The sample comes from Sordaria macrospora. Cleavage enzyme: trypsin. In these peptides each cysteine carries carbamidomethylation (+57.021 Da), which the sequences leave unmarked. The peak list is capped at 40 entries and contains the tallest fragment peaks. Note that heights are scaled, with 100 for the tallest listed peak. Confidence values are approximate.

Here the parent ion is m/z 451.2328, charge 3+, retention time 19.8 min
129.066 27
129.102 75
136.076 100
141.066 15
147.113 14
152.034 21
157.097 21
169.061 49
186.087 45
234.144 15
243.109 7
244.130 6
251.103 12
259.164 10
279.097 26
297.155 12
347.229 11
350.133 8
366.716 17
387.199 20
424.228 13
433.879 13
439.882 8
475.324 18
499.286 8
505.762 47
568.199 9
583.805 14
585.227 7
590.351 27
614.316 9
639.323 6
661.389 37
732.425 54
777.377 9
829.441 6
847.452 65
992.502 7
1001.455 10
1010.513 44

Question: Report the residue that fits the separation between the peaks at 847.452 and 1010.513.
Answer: The distance between the peaks is 163.061, which fits the residue mass of tyrosine (Y), 163.063.

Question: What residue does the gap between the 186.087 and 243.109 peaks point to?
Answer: The spacing comes out at 57.022. That corresponds to glycine (G), residue mass 57.021.

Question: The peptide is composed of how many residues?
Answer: A total of 13 residues.

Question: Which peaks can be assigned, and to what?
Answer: {"129.102": "y1-H2O", "136.076": "imm(Y)", "147.113": "y1", "157.097": "GV internal", "169.061": "b2-NH3", "186.087": "b2", "234.144": "y2", "243.109": "b3", "244.130": "DK internal", "251.103": "YD-CO internal", "279.097": "YD internal", "347.229": "y3", "350.133": "YDA internal", "366.716": "y7²⁺", "424.228": "y8²⁺", "475.324": "y4", "505.762": "y9²⁺", "583.805": "y11²⁺", "590.351": "y5", "639.323": "y12-NH3²⁺", "661.389": "y6", "732.425": "y7", "829.441": "y8-H2O", "847.452": "y8", "992.502": "y9-H2O", "1010.513": "y9"}

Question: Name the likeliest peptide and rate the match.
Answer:
1) GQGVYDAADKLSK | 0.99

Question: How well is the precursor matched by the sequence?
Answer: The expected m/z is 451.2333, making the error -1.0 ppm.

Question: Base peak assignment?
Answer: m/z 136.076 represents imm(Y), namely the immonium ion of tyrosine.

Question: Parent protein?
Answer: Amine oxidase (SMACR_00731, A0A8S9A3S4), residues 655 to 667.

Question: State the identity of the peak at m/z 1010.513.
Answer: m/z 1010.513 is assigned as y9, that is, the last 9 residues (YDAADKLSK), charge 1+.